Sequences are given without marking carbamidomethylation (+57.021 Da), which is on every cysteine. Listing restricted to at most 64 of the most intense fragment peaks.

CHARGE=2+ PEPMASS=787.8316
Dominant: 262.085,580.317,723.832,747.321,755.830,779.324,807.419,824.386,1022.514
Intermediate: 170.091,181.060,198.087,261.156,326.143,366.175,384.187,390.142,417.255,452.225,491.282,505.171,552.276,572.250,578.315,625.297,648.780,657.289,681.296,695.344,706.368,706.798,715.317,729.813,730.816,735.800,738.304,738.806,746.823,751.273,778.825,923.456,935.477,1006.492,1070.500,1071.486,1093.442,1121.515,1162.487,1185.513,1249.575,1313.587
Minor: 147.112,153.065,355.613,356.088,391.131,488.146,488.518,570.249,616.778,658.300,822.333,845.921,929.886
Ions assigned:
147.112 → y1 +K
261.156 → y2 +N
417.255 → y3 +R
580.317 → y4 +Y
695.344 → y5 +D
824.386 → y6 +E
923.456 → y7 +V
1070.500 → y8 +M[+15.9949]
1185.513 → y9 +D
1313.587 → y10 +Q
657.289 → y10^2
730.816 → y11^2 +M[+15.9949]
262.085 → b2 +NM[+15.9949]
390.142 → b3 +Q
505.171 → b4 +D
751.273 → b6 +M[+15.9949]V
1006.492 → y8-64
1121.515 → y9-64
1249.575 → y10-64
648.780 → y10-17^2
198.087 → b2-64
326.143 → b3-64
488.146 → b4-17
755.830 → p-64^2
778.825 → p-18^2
779.324 → p-17^2
Assignment: NM[+15.9949]QDM[+15.9949]VEDYRNK
Certainty: secure
PTMs: oxidation on M2 and oxidation on M5 | Molecular formula: C62H99N19O25S2 | Precursor error: -0.9 ppm | Matched intensity: 54% | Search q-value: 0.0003 | Organism: Homo sapiens | Order taken from the database: none

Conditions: Derived from Mus musculus. Sample details: material: cerebrospinal fluid; extract: ENRICH-iST bead enrichment. Cleaved with trypsin. The mass spectrometer was Q Exactive.